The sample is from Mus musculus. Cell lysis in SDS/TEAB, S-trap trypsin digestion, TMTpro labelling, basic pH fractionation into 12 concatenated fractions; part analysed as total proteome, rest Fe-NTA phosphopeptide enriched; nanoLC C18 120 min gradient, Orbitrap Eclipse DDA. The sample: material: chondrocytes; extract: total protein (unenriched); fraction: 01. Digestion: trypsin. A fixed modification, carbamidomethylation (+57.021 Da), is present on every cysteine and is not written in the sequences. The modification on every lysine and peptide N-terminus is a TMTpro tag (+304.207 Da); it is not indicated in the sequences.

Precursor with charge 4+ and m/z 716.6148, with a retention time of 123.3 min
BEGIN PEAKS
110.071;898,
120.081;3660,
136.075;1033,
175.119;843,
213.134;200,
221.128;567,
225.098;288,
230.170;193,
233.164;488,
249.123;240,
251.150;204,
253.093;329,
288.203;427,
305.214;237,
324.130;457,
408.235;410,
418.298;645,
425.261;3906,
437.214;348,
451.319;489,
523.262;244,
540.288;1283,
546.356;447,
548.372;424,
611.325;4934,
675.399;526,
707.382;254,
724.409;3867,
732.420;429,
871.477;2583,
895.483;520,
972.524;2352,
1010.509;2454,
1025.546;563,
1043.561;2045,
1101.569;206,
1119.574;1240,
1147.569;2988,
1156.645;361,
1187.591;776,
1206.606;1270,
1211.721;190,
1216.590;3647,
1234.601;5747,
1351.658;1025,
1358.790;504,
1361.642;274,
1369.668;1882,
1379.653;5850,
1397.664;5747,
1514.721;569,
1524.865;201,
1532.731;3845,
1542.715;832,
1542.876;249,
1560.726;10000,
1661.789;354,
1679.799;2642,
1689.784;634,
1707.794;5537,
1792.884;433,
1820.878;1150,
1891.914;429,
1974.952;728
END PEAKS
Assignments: {"y1": 175.119, "y2": 288.203, "y3": 425.261, "y3++": 213.134, "y4": 540.288, "y5": 611.325, "y6": 724.409, "y7": 871.477, "y8": 972.524, "y9": 1043.561, "y10": 1156.645, "b1": 418.298, "b2": 546.356, "b3": 675.399, "b4": 732.420, "b5": 895.483, "b6": 1010.509, "b7": 1147.569, "b8": 1234.601, "b9": 1397.664, "b10": 1560.726, "b11": 1707.794, "b12": 1820.878, "b13": 1891.914, "y3-NH3": 408.235, "y4-NH3": 523.262, "y6-NH3": 707.382, "y9-H2O": 1025.546, "b8-H2O": 1216.590, "b9-H2O": 1379.653, "b10-H2O": 1542.715, "b11-H2O": 1689.784, "b14-H2O": 1974.952, "a7": 1119.574, "a8": 1206.606, "a9": 1369.668, "a10": 1532.731, "a11": 1679.799, "a12": 1792.884, "internal TF-CO": 221.128, "internal HS": 225.098, "internal TF": 249.123, "internal HI": 251.150, "internal DH": 253.093, "internal ADH": 324.130, "internal IADH": 437.214, "Imm-H": 110.071, "Imm-F": 120.081, "Imm-Y": 136.075, "whole tag": 305.214}
Possible identities:
1. LQEGYDHSYYFIATFIADHIR, probability 0.99
Modifications: only the fixed ones
Backbone bonds with an ion: 20 of 20
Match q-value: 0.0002
Precursor neutral mass: 2862.430 Da